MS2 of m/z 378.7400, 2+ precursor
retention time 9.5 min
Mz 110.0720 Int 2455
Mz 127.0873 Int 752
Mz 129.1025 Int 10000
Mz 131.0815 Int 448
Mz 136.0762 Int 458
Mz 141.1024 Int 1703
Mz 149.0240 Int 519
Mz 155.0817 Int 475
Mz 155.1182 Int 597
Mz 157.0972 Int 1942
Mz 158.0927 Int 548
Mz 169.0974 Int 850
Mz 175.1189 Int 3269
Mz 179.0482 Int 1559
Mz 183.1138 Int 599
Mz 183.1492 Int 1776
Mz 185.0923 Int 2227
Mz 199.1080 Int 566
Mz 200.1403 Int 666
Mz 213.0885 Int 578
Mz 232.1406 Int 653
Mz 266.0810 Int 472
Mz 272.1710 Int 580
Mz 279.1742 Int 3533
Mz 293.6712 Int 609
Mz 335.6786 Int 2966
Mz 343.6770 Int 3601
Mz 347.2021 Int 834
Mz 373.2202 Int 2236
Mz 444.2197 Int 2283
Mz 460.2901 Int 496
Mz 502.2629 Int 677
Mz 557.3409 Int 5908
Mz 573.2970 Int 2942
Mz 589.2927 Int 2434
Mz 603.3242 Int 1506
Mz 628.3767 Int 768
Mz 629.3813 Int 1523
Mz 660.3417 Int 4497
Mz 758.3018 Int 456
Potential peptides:
1. KAPITAR	confident, 98%
Modified residues: none
Molecular formula: C33H61N11O9
Monoisotopic mass: 755.4654 Da
Error: +0.1 ppm
Share of listed intensity explained: 23%
Bonds covered: 5 of 6
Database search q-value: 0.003
Precursor neutral mass: 755.465 Da
Fragment assignments:
y5: 557.3409
y5++: 279.1742
y1: 175.1189
y3: 347.2021
y6: 628.3767
b2: 200.1403
b2-NH3: 183.1138
y1-NH3: 158.0927
y4: 460.2901

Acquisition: Organism of origin: Oryza sativa. Proteins were cut into peptides with trypsin. The spectra were recorded on Q Exactive.